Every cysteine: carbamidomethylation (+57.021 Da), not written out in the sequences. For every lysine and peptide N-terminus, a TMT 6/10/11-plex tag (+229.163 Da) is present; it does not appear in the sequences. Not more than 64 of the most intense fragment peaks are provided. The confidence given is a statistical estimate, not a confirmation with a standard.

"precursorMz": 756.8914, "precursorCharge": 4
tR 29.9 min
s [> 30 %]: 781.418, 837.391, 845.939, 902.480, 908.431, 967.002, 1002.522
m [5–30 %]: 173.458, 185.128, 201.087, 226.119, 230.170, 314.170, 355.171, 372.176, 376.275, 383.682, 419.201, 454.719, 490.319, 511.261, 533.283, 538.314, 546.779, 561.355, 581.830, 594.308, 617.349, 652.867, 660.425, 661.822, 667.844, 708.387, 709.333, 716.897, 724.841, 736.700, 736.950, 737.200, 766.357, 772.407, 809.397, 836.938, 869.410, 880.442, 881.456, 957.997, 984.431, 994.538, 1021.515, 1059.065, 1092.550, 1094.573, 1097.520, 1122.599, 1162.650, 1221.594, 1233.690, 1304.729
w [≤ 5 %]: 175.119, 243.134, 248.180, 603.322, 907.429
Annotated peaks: 175.119 y1; 185.128 int. AL; 201.087 int. AE; 230.170 cleaved tag; 243.134 int. EL; 314.170 int. LAE; 372.176 int. ELE; 419.201 y3-NH3; 533.283 y4; 538.314 y7++; 581.830 y8++; 594.308 b3; 617.349 y9++; 652.867 y10++; 708.387 y11-NH3++; 709.333 b4; 716.897 y11++; 766.357 b5; 772.407 y12-H2O++; 781.418 y12++; 809.397 a6; 836.938 y13-H2O++; 837.391 b6; 845.939 y13++; 880.442 a7; 902.480 y14++; 908.431 b7; 957.997 y15-H2O++; 967.002 y15++; 1002.522 y16++; 1021.515 b8; 1059.065 y17++; 1092.550 b9; 1094.573 y18++; 1162.650 y8; 1221.594 b10; 1233.690 y9; 1304.729 y10
Candidate: YSNDGAALAELEEQAASANKPNFR [99%]
PTMs: only the fixed ones; Elemental formula: C125[13C]8H208N34[15N]2O44; Precursor mass error: +0.4 ppm; Explained intensity: 73%; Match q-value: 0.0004; Protein: A-kinase anchor protein 4 (AKAP4, Q5JQC9); Location: 714-737; Order not shown by the fragments: Y1-N3, A18-K20, P21-F23

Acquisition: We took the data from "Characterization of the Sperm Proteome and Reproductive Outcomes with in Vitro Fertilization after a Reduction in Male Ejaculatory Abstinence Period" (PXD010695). Taxon: Homo sapiens. The sample: material: sperm from semen; clinical group: normal. The enzyme used for digestion was trypsin. The peptide ions were fragmented by HCD; the mass spectrometer was Orbitrap Fusion.